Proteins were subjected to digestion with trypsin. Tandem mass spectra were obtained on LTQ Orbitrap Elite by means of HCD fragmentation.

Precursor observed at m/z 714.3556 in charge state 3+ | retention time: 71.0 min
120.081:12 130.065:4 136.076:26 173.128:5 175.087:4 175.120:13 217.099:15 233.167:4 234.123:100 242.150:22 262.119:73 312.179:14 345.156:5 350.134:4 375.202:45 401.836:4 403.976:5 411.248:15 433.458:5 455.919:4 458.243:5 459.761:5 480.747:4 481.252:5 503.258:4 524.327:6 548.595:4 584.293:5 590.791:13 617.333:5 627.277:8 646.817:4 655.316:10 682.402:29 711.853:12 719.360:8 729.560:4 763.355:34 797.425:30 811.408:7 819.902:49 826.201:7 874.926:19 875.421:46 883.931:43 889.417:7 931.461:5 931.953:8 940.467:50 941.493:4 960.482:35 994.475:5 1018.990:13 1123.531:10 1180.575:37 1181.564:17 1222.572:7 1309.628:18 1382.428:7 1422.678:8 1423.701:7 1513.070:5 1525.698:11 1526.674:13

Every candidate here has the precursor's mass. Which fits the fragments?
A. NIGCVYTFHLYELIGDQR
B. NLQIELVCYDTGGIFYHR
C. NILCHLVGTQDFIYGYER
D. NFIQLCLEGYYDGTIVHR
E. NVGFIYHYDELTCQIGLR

Answer: D

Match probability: 99%
Fragment assignments: 120.08 is imm(F) | 136.08 is imm(Y) | 175.12 is y1 | 217.10 is int(LC) | 234.12 is a2 | 242.15 is int(IQ) | 262.12 is b2 | 312.18 is y2 | 345.16 is int(QLC) | 350.13 is int(EGY) | 375.20 is b3 | 411.25 is y3 | 458.24 is int(IQLC) | 480.75 is y8²⁺ | 481.25 is y8²⁺ 13C | 503.26 is b4 | 524.33 is y4 | 590.79 is y10²⁺ | 655.32 is y11²⁺ | 682.40 is y6 | 711.85 is y12²⁺ | 719.36 is b6 | 763.36 is y13²⁺ | 797.43 is y7 | 819.90 is y14²⁺ | 874.93 is y15-H2O²⁺ | 875.42 is y15-NH3²⁺ | 883.93 is y15²⁺ | 931.46 is y16-H2O²⁺ | 931.95 is y16-NH3²⁺ | 940.47 is y16²⁺ | 960.48 is y8 | 1180.58 is y10 | 1181.56 is b10 | 1309.63 is y11 | 1422.68 is y12 | 1525.70 is y13